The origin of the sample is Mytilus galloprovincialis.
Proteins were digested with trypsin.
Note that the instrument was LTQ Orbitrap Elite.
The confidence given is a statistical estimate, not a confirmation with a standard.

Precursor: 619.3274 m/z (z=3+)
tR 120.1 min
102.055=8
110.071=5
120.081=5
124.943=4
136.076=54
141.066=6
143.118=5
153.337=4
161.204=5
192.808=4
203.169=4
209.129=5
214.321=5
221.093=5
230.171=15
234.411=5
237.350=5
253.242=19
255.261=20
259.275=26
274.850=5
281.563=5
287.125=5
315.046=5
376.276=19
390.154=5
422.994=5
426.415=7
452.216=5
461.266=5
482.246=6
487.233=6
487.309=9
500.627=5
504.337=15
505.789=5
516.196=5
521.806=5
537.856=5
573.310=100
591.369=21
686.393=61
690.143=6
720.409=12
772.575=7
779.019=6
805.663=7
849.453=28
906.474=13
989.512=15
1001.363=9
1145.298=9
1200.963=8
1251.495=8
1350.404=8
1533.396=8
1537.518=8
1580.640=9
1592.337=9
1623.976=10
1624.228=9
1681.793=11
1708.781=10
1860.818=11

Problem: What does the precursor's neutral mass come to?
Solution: That works out to 1854.960 Da: (m/z − 1.00728) × 3.

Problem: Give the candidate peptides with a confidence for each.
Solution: {"(tmt)-DLDIYGTEESQK(tmt)": 0.99}

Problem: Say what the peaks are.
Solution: 102.055 Imm-E | 136.076 Imm-Y | 221.093 YG internal | 230.171 tag ion | 376.276 y1 | 487.309 y2-NH3 | 504.337 y2 | 573.310 b3 | 591.369 y3 | 686.393 b4 | 720.409 y4 | 849.453 b5 | 906.474 b6 | 989.512 b7-H2O

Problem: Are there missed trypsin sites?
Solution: No, none.